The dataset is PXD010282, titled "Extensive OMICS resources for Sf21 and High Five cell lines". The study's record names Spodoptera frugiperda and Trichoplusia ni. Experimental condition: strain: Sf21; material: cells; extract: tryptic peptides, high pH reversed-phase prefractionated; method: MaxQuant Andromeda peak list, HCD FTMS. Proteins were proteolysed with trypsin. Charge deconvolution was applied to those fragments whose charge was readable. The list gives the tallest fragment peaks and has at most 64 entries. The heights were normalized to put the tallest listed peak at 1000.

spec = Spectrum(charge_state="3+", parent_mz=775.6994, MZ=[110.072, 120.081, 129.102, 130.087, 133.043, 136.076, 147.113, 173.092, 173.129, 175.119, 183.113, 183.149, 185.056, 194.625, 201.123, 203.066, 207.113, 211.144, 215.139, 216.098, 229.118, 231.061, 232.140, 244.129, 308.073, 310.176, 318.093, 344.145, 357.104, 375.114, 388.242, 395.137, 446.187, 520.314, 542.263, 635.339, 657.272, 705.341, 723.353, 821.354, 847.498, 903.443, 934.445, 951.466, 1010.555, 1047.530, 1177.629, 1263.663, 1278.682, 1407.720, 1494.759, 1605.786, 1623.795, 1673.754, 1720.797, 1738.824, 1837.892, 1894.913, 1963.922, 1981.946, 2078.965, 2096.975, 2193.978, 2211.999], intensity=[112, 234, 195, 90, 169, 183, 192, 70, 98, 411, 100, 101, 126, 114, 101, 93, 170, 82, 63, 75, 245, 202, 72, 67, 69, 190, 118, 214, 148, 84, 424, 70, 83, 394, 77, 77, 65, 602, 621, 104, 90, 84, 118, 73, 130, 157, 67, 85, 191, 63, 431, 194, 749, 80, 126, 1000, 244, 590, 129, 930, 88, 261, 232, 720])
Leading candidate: LN[+0.9840]DSGVDESETIILDYGDGRR
ID confidence: very strong
Mods: deamidation on N2
Error: -0.2 ppm
Intensity explained: 74%
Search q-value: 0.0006
Protein: Trans-1,2-dihydrobenzene-1,2-diol dehydrogenase (SFRICE_009594, A0A2H1VG95)
Residues: 202-222
Precursor neutral mass: 2324.076 Da
Order not fixed by the main ion series: L14-D15, Y16-D18, G19-R20
Fragment matches: 136.08 immonium Y, 175.12 y1, 185.06 DS-H2O internal, 194.63 y3(2+), 201.12 a2, 203.07 DS internal, 215.14 TI internal, 229.12 b2, 231.06 N[+0.9840]D internal, 244.13 SGV internal, 318.09 N[+0.9840]DS internal, 344.15 b3, 375.11 N[+0.9840]DSG internal, 388.24 y3, 705.34 y6-H2O, 723.35 y6, 821.35 y7-NH3, 934.45 y8-NH3, 951.47 y8, 1047.53 y9-NH3, 1177.63 y10, 1278.68 y11, 1407.72 y12, 1494.76 y13, 1605.79 y14-H2O, 1623.80 y14, 1738.82 y15, 1837.89 y16, 1894.91 y17, 1963.92 y18-H2O, 1981.95 y18, 2078.97 y19-H2O, 2096.98 y19, 2193.98 y20-H2O, 2212.00 y20